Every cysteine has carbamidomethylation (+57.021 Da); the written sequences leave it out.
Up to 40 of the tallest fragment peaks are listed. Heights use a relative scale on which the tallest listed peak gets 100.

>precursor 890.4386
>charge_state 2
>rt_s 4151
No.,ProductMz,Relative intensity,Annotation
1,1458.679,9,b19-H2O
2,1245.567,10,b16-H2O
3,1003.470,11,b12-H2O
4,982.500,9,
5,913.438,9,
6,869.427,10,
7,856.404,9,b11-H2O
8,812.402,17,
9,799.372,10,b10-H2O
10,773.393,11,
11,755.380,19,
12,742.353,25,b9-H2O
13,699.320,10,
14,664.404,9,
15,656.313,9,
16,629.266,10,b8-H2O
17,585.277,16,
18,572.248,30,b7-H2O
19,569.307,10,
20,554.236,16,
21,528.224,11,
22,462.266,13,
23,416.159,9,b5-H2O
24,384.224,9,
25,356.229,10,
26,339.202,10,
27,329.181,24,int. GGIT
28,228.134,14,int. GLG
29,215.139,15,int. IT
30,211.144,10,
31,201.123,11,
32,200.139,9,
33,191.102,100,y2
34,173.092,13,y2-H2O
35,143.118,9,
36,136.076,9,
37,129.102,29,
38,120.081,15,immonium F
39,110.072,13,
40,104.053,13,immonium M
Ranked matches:
#1 GSMGTGVGLGGFGGAGVGGITA - possible, 60%
#2 anything else - possible, 40%

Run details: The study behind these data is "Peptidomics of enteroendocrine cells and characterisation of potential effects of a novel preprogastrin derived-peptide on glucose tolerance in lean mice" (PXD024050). Taxon: Mus musculus. Note that the peptides were measured with no protease digestion. Tandem mass spectra were obtained on Q Exactive.